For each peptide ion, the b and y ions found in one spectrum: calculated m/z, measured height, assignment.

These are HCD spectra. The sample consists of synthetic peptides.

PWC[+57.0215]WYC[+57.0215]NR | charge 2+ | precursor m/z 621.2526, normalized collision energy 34
BEGIN PEAKS
* 175.119 2747 [y(1)]
* 284.139 3228 [b(2)]
* 289.162 651 [y(2)]
* 444.170 873 [b(3)]
* 449.193 956 [y(3)]
* 612.256 2339 [y(4)]
* 798.335 4565 [y(5)]
* 958.366 10000 [y(6)]
* 1144.445 3999 [y(7)]
END PEAKS

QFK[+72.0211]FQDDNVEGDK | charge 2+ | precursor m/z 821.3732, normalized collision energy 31
BEGIN PEAKS
* 147.113 3704 [y(1)]
* 262.140 1511 [y(2)]
* 276.134 4109 [b(2)]
* 319.161 5693 [y(3)]
* 448.204 5786 [y(4)]
* 476.250 5444 [b(3)]
* 547.272 1826 [y(5)]
* 583.752 108 [y(10)++]
* 623.319 279 [b(4)]
* 661.315 2886 [y(6)]
* 683.810 585 [y(11)++]
* 751.377 143 [b(5)]
* 776.342 2920 [y(7)]
* 866.404 150 [b(6)]
* 891.369 5225 [y(8)]
* 981.431 77 [b(7)]
* 1019.428 3943 [y(9)]
* 1166.496 10000 [y(10)]
* 1323.585 82 [b(10)]
* 1366.612 2070 [y(11)]
* 1495.634 135 [b(12)]
* 1513.681 169 [y(12)]
END PEAKS

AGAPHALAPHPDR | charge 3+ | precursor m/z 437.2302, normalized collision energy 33
BEGIN PEAKS
* 129.066 1643 [b(2)]
* 175.119 3789 [y(1)]
* 194.103 871 [y(3)++]
* 262.632 998 [y(4)++]
* 290.146 330 [y(2)]
* 311.159 1431 [y(5)++]
* 346.677 455 [y(6)++]
* 387.199 10000 [y(3)]
* 403.219 354 [y(7)++]
* 434.215 545 [b(5)]
* 438.738 1099 [y(8)++]
* 505.252 388 [b(6)]
* 507.267 1615 [y(9)++]
* 524.258 1199 [y(4)]
* 555.794 448 [y(10)++]
* 618.336 883 [b(7)]
* 621.310 3201 [y(5)]
* 689.373 1951 [b(8)]
* 692.347 1592 [y(6)]
* 805.432 2042 [y(7)]
* 876.469 2048 [y(8)]
END PEAKS

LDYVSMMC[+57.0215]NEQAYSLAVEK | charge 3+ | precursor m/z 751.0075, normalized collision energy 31
BEGIN PEAKS
* 147.113 6460 [y(1)]
* 229.118 4724 [b(2)]
* 276.155 2051 [y(2)]
* 280.176 229 [y(5)++]
* 323.692 273 [y(6)++]
* 375.224 2676 [y(3)]
* 392.182 5107 [b(3)]
* 405.224 89 [y(7)++]
* 446.261 3027 [y(4)]
* 491.250 1481 [b(4)]
* 559.345 1782 [y(5)]
* 578.282 106 [b(5)]
* 626.314 398 [y(11)++]
* 646.377 3953 [y(6)]
* 706.330 59 [y(12)++]
* 709.323 1176 [b(6)]
* 809.440 4421 [y(7)]
* 840.363 462 [b(7)]
* 880.477 10000 [y(8)]
* 1008.536 1207 [y(9)]
* 1114.437 171 [b(9)]
* 1137.579 699 [y(10)]
* 1251.622 1081 [y(11)]
* 1411.652 635 [y(12)]
END PEAKS

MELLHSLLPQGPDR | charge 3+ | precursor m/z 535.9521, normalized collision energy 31
BEGIN PEAKS
* 175.119 4978 [y(1)]
* 222.614 409 [y(4)++]
* 261.090 1410 [b(2)]
* 290.146 1465 [y(2)]
* 335.169 7163 [y(6)++]
* 356.178 1313 [b(6)++]
* 374.174 820 [b(3)]
* 387.199 1853 [y(3)]
* 391.711 273 [y(7)++]
* 444.220 6846 [y(4)]
* 560.299 1434 [y(10)++]
* 572.279 4148 [y(5)]
* 610.329 720 [b(11)++]
* 669.331 10000 [y(6)]
* 673.383 2708 [y(12)++]
* 711.349 1148 [b(6)]
* 737.904 621 [y(13)++]
* 782.416 908 [y(7)]
* 824.433 2124 [b(7)]
* 895.500 224 [y(8)]
* 937.518 1501 [b(8)]
* 982.532 560 [y(9)]
END PEAKS

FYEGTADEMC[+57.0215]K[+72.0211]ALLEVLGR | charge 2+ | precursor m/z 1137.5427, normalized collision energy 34
BEGIN PEAKS
* 175.119 7017 [y(1)]
* 232.140 5474 [y(2)]
* 311.139 5386 [b(2)]
* 345.224 6470 [y(3)]
* 440.182 1971 [b(3)]
* 444.293 8740 [y(4)]
* 573.336 6436 [y(5)]
* 686.420 7773 [y(6)]
* 799.504 7529 [y(7)]
* 851.379 1517 [b(14)++]
* 870.541 10000 [y(8)]
* 1070.657 5352 [y(9)]
* 1834.904 1897 [y(16)]
END PEAKS

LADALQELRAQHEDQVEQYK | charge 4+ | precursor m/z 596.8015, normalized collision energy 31
BEGIN PEAKS
* 147.113 10000 [y(1)]
* 185.128 3589 [b(2)]
* 300.155 1796 [b(3)]
* 310.176 1636 [y(2)]
* 397.706 113 [y(6)++]
* 438.235 266 [y(3)]
* 484.277 1775 [b(5)]
* 519.741 445 [y(8)++]
* 567.277 1542 [y(4)]
* 573.620 728 [b(15)+++]
* 605.333 3206 [b(11)++]
* 634.310 266 [y(15)+++]
* 672.004 1599 [y(16)+++]
* 692.343 1245 [b(18)+++]
* 695.684 4177 [y(17)+++]
* 734.026 3933 [y(18)+++]
* 757.705 3394 [y(19)+++]
* 765.868 525 [y(12)++]
* 794.404 1963 [y(6)]
* 822.410 1450 [y(13)++]
* 886.932 1024 [y(14)++]
* 909.431 328 [y(7)]
* 950.961 2169 [y(15)++]
* 1007.503 439 [y(16)++]
* 1038.474 387 [y(8)]
* 1043.022 286 [y(17)++]
* 1081.600 75 [b(10)]
* 1175.533 222 [y(9)]
* 1374.628 124 [y(11)]
END PEAKS

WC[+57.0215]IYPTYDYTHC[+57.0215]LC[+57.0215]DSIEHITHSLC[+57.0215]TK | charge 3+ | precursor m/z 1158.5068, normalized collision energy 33
BEGIN PEAKS
* 147.113 864 [y(1)]
* 248.160 855 [y(2)]
* 347.117 10000 [b(2)]
* 408.191 2073 [y(3)]
* 460.201 3643 [b(3)]
* 480.253 700 [y(8)++]
* 521.275 657 [y(4)]
* 608.307 1858 [y(5)]
* 623.265 652 [b(4)]
* 745.366 1322 [y(6)]
* 846.414 2546 [y(7)]
* 1096.557 771 [y(9)]
* 1425.715 1038 [y(12)]
* 1426.128 2783 [y(23)++]
* 1700.773 767 [y(14)]
END PEAKS

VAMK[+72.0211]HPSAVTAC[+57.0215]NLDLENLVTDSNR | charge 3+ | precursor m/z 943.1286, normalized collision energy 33
BEGIN PEAKS
* 171.113 1636 [b(2)]
* 175.119 3403 [y(1)]
* 289.162 723 [y(2)]
* 376.194 5649 [y(3)]
* 491.221 2705 [y(4)]
* 497.263 951 [b(9)++]
* 547.787 1198 [b(10)++]
* 592.269 8765 [y(5)]
* 639.328 4739 [b(5)]
* 691.337 10000 [y(6)]
* 736.381 2167 [b(6)]
* 804.421 3572 [y(7)]
* 831.891 1550 [y(14)++]
* 894.450 3125 [b(8)]
* 918.464 7842 [y(8)]
* 993.519 4651 [b(9)]
* 1047.506 7705 [y(9)]
* 1094.566 1503 [b(10)]
* 1160.591 5322 [y(10)]
* 1165.603 3008 [b(11)]
* 1275.618 6353 [y(11)]
* 1388.702 1447 [y(12)]
* 1502.745 1208 [y(13)]
END PEAKS